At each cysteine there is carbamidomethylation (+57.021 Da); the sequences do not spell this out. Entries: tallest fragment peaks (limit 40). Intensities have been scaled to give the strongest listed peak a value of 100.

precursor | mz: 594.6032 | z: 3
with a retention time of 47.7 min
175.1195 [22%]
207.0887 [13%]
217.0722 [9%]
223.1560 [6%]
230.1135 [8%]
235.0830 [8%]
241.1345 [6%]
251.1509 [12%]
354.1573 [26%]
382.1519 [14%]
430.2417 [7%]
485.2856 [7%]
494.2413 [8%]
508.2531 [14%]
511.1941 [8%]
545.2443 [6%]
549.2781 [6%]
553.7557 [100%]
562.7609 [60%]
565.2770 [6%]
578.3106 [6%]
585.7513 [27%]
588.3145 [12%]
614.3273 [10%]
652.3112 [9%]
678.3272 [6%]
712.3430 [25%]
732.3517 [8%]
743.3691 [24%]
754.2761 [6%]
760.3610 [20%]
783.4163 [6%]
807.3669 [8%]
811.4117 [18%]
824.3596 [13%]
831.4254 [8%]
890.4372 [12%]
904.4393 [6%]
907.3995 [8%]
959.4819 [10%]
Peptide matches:
  HLEQFGVM(ox)GDSATAM(ox)R, near certain, 99%
Chemical formula: C73H116N22O26S2 | Theoretical neutral mass: 1780.7873 Da
Matched peaks: y1 = 175.1195, a2 = 223.1560, b2 = 251.1509, y4-CH4SO = 430.2417, y4 = 494.2413, b4 = 508.2531, y5 = 565.2770, y6-CH4SO = 588.3145, y6 = 652.3112, b6 = 712.3430, y8-CH4SO = 760.3610, a7 = 783.4163, b7 = 811.4117, y8 = 824.3596, y9-CH4SO = 907.3995

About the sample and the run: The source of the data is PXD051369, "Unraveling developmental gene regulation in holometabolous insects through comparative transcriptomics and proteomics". Species: Bombyx mori. The sample: material: whole animal; time: pupa, day 3 post-pupation; stage: pupa. The peptides result from digestion with trypsin. Fragment spectra were generated by HCD and measured on Orbitrap Exploris 480.